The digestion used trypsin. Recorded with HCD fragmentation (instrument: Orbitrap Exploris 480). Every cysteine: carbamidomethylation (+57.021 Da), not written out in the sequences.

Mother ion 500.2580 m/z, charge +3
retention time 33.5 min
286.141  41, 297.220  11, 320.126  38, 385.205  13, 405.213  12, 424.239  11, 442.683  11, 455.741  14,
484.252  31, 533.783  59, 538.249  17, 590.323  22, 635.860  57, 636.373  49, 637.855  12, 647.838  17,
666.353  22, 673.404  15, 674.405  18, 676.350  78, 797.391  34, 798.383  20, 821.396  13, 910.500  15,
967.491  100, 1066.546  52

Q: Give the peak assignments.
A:
286.141  internal-GDI
320.126  b(3)
385.205  internal-GDIV
405.213  y(3)-H2O
455.741  y(7)++
484.252  y(8)++
533.783  y(9)++
538.249  y(4)
590.323  y(10)++
647.838  y(11)++
666.353  y(5)
676.350  y(12)++
797.391  y(6)
967.491  y(8)
1066.546  y(9)

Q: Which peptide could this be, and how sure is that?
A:
1. FGDIVGLMKDFEK: secure, 99%

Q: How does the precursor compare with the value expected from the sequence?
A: Error in ppm: -1.1 (calculated m/z 500.2585).

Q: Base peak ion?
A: m/z 967.491 corresponds to y(8), i.e. the last 8 residues (GLMKDFEK), charge 1+.

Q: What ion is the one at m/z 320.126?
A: That peak, m/z 320.126, is b(3): the first 3 residues (FGD), charge 1+.